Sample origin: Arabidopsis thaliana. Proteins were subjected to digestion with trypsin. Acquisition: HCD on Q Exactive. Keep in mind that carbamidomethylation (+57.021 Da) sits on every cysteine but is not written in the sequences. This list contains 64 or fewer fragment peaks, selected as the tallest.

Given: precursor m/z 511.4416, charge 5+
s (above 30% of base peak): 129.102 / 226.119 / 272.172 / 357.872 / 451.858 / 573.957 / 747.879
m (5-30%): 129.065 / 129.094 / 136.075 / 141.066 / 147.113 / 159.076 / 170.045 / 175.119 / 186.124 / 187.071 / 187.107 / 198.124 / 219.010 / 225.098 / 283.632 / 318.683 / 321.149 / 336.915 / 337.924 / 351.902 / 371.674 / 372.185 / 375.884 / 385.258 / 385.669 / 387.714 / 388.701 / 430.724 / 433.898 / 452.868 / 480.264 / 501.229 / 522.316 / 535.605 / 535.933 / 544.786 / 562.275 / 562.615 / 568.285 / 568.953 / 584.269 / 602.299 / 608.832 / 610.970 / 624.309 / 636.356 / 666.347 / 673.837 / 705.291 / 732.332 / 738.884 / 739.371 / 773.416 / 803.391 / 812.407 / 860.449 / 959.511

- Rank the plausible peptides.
  GKGEEM(+15.99)GEPQYDKEVSHNHLPR - almost certain, 99%

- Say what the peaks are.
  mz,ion
573.957,y14³⁺
747.879,y12²⁺
226.119,b3-NH3
272.172,y2
860.449,y7
803.391,y13-NH3²⁺
175.119,y1
187.071,int(GE)
608.832,y10²⁺
186.124,b2
522.316,y4
480.264,y8²⁺
636.356,y5
666.347,y11²⁺
159.076,int(GE-CO)
385.258,y3
136.075,imm. Y
501.229,b5
544.786,y9²⁺
430.724,y7²⁺
187.107,int(VS)
318.683,y5²⁺
372.185,b4
773.416,y6
739.371,y12-NH3²⁺
738.884,y12-H2O²⁺
705.291,b7
225.098,int(SH)
959.511,y8
584.269,b6-CH4SO

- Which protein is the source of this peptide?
  Cellulose synthase A catalytic subunit 3 [UDP-forming] (CESA3, Q941L0), residues 115 to 136 (shared; other genes: 1).